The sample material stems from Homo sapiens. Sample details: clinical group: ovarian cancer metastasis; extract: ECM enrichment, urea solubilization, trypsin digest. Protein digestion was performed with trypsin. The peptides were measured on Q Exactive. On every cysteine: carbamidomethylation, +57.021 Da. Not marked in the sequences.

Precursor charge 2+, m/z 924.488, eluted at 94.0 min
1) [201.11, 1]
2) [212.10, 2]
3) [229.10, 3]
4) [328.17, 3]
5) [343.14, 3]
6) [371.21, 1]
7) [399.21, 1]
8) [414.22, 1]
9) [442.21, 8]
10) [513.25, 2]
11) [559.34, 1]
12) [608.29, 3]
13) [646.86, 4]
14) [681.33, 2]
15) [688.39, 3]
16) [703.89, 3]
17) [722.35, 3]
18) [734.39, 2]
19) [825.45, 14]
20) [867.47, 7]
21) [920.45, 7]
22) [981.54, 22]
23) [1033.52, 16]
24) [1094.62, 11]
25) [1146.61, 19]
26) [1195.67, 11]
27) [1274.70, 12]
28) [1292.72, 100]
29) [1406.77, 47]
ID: (carb)-APMVNPTLGVHEADLLK (prob. 85%); other (prob. 15%)
Modified residues: carbamylation on the N-terminus | Theoretical neutral mass: 1846.9611 Da | Bond coverage: 11 of 16 | From protein: NAD(P) transhydrogenase, mitochondrial (NNT, Q13423) | Precursor neutral mass: 1846.961 Da | Residues the ladder does not order: G9-V10, A13-K17
Peak labels:
- y5, 559.34
- y6 +E, 688.39
- y7 +H, 825.45
- y9 +GV, 981.54
- y10 +L, 1094.62
- y11 +T, 1195.67
- y12 +P, 1292.72
- y12++, 646.86
- y13 +N, 1406.77
- y13++, 703.89
- y16++ +PMV, 867.47
- b2 +(carb)-AP, 212.10
- b3 +M, 343.14
- b4 +V, 442.21
- y12-H2O, 1274.70
- a4, 414.22
- int. PM-CO, 201.11
- int. PM, 229.10
- int. PMV, 328.17